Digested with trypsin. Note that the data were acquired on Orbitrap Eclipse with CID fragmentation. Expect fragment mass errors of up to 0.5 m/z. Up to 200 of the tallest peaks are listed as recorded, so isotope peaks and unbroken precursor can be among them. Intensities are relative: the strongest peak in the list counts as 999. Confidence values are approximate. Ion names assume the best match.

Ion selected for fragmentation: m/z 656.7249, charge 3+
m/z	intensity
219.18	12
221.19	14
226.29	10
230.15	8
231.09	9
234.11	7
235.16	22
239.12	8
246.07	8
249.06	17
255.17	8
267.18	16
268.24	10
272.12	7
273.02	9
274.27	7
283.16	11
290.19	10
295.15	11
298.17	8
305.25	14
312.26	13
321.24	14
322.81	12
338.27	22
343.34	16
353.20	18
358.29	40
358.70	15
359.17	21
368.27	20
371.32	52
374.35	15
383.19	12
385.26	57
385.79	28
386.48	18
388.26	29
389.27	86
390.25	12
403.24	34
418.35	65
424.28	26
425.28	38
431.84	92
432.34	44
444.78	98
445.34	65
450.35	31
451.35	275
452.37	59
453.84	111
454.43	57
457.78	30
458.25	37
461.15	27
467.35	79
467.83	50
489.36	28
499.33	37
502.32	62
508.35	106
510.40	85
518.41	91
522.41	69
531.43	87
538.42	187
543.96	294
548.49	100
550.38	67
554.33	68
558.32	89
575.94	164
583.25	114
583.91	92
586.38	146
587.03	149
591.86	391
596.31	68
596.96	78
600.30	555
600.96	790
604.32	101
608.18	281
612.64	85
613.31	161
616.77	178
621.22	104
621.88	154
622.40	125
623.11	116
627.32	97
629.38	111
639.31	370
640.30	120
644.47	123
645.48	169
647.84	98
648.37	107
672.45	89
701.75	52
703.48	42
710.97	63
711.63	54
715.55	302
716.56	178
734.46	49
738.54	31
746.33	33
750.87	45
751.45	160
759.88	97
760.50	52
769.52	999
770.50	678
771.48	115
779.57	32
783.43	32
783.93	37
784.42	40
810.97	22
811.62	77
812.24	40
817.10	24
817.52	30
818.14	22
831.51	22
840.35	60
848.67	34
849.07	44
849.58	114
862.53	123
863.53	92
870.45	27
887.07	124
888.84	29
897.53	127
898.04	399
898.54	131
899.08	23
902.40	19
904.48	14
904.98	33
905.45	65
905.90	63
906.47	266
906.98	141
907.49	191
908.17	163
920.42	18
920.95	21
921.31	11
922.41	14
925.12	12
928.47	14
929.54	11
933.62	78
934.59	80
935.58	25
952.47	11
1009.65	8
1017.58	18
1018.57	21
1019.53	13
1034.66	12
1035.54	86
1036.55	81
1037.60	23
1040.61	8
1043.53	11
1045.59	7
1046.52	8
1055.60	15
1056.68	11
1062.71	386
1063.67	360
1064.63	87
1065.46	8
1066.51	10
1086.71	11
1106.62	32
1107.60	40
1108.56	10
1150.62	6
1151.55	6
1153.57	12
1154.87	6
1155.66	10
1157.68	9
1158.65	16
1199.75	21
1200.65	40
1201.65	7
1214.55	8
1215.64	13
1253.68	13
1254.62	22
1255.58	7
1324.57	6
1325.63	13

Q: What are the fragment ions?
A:
403.24  y3 +LDR
502.32  y4 +V
672.45  y6 +GI
769.52  y7 +P
906.47  y8 +H
453.84  y8²⁺
1035.54  y9 +E
518.41  y9²⁺
1106.62  y10 +A
627.32  y11²⁺ +F
418.35  b1 +(tmtpro)-L
531.43  b2 +L
644.47  b3 +L
715.55  b4 +A
862.53  b5 +F
933.62  b6 +A
1062.71  b7 +E
1199.75  b8 +H
600.30  b8²⁺
897.53  b14²⁺
716.56  b4+i

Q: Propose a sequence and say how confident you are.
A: (tmtpro)-LLLAFAEHPGIVLDR
Reliability: 0.99